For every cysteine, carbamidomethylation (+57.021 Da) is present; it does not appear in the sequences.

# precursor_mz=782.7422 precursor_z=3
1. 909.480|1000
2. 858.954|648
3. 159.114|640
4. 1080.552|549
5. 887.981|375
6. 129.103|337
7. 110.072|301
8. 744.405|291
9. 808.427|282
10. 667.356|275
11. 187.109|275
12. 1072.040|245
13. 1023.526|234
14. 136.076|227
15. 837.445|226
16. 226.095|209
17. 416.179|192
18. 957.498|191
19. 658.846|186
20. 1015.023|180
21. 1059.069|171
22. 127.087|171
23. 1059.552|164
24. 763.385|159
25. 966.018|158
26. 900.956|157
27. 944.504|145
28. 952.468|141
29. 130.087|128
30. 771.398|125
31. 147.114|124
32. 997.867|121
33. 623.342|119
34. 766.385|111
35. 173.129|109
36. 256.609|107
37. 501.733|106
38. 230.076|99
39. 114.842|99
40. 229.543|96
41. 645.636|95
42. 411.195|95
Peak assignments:
909.480: y16^2
858.954: y15^2
159.114: a2
1080.552: y19^2
744.405: y13^2
808.427: y14^2
187.109: b2
1072.040: y19-17^2
1023.526: y18^2
416.179: b4
957.498: y17-17^2
658.846: y12^2
1015.023: y18-17^2
966.018: y17^2
900.956: y16-17^2
623.342: y11^2
230.076: internal-ND
Best match: SVNDLTTQK[Carbamyl]ARLQAESGELSR - low, 40%; alternatively another sequence or form - low, 60%

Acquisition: The study covers Anolis carolinensis and Pogona vitticeps. The study tests whether genes linked to claws (hair keratin homologs and epidermal differentiation complex genes EDYM1 and EDCCs) are expressed as proteins in lizard claws. Claws or claw-bearing toes and skin of the green anole and bearded dragon were compared by shotgun proteomics. Conditions of this sample: material: back skin. The protease used was trypsin. MS2 spectra: HCD, acquired on Orbitrap Exploris 480.